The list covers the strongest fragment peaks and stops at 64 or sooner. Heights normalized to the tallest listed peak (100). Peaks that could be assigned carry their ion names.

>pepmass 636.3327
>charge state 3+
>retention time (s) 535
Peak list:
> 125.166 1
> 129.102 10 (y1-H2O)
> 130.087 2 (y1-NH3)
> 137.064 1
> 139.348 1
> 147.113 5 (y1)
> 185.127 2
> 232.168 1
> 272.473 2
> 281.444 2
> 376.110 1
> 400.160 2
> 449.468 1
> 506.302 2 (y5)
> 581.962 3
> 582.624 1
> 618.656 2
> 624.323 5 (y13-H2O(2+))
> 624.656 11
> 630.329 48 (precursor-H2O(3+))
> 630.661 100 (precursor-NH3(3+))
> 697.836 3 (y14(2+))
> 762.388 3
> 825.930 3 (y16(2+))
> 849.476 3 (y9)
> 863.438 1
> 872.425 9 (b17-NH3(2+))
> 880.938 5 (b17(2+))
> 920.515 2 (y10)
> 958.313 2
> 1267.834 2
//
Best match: QQKKEEESAGGTKGSSKK, probability 90%
Molecular formula: C77H135N25O31 | Mass error: +0.4 ppm | Backbone bonds with an ion: 6 of 17 | From protein: NEDD8-conjugating enzyme Ubc12 (UBE2M, P61081) | Protein positions: 9-26 | Stretches of unproven order: E5-S8, G10-K13, G14-K17

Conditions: The sample material stems from Homo sapiens. Sample details: strain: HCC1143; material: cells; extract: HLA class I bound peptides (immunoprecipitation); method: Q Exactive. Fragmentation was carried out by HCD.